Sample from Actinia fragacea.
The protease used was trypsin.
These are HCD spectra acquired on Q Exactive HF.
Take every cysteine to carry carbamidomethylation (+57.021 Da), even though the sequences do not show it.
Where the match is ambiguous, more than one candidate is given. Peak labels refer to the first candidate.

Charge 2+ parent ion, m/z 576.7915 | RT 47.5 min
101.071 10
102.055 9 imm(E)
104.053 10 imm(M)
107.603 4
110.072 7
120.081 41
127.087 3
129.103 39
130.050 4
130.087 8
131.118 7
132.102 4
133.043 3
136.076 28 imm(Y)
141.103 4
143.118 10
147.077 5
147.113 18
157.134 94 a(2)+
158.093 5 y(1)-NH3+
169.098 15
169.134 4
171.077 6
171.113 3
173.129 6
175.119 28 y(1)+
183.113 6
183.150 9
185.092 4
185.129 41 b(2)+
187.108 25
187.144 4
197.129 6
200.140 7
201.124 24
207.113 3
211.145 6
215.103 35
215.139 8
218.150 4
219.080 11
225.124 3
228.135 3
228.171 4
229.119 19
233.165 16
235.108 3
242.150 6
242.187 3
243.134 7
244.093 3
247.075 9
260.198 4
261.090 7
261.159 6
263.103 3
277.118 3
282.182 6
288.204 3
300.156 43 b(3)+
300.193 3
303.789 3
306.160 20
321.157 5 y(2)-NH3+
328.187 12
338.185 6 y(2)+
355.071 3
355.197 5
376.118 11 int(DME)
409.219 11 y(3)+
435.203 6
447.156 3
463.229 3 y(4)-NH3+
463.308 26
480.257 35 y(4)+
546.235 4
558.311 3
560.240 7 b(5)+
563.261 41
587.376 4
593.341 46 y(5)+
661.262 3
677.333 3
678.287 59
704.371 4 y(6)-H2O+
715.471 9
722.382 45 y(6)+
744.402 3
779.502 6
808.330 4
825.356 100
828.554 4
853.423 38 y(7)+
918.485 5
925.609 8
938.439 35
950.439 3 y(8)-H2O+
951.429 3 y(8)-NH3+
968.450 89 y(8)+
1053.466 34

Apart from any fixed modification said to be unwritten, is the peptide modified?
No, there is none to report.

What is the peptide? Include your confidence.
ALDMEIAAYR (99%)

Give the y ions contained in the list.
y1, y2, y3, y4, y5, y6, y7 and y8.